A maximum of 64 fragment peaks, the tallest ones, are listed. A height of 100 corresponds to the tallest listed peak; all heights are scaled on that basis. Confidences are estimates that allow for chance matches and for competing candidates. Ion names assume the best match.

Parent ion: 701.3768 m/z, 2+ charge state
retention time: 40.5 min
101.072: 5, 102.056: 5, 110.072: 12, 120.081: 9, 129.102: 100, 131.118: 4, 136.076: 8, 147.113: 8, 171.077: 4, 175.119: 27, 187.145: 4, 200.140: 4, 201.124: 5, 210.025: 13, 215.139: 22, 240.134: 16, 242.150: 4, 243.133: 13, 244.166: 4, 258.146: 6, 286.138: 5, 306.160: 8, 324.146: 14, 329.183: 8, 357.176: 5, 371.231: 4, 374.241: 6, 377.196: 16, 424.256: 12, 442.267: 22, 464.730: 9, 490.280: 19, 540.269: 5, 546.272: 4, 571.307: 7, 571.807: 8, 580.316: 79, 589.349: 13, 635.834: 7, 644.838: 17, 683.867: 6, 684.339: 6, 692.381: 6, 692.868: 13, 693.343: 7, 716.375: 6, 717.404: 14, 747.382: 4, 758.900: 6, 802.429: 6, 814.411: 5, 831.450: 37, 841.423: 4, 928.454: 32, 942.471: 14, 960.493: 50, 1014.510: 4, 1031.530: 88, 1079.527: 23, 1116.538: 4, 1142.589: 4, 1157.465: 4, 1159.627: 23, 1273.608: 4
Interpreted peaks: 175.12 y(1), 306.16 y(2), 377.20 y(3), 490.28 y(4), 589.35 y(5), 717.40 y(6), 831.45 y(7), 960.49 y(8), 1031.53 y(9), 1159.63 y(10), 580.32 y(10)++, 644.84 y(11)++, 243.13 b(2), 371.23 b(3), 442.27 b(4), 571.31 b(5), 1014.51 y(9)-NH3, 1142.59 y(10)-NH3, 571.81 y(10)-NH3++, 635.83 y(11)-H2O++, 424.26 b(4)-H2O, 215.14 a(2), 692.38 parent-H2O++, 692.87 parent-NH3++, 200.14 int(KA), 240.13 int(EK-H2O), 258.15 int(EK), 329.18 int(EKA), 101.07 imm. Q, 102.06 imm. E
Best match: LEKAENQVLAMR - 99%
Chemical formula: C59H104N18O19S; Calculated mass: 1400.7446 Da; Mass error: -3.9 ppm; Matched intensity: 61%; Organism: Homo sapiens; Neutral mass: 1400.739 Da; Order taken from the database: none

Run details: Source organism: Homo sapiens. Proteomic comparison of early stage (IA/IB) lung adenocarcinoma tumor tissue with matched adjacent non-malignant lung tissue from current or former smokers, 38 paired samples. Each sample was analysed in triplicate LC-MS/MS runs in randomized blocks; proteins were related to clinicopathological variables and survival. Digestion of the proteins employed trypsin. How were the ions fragmented? By HCD.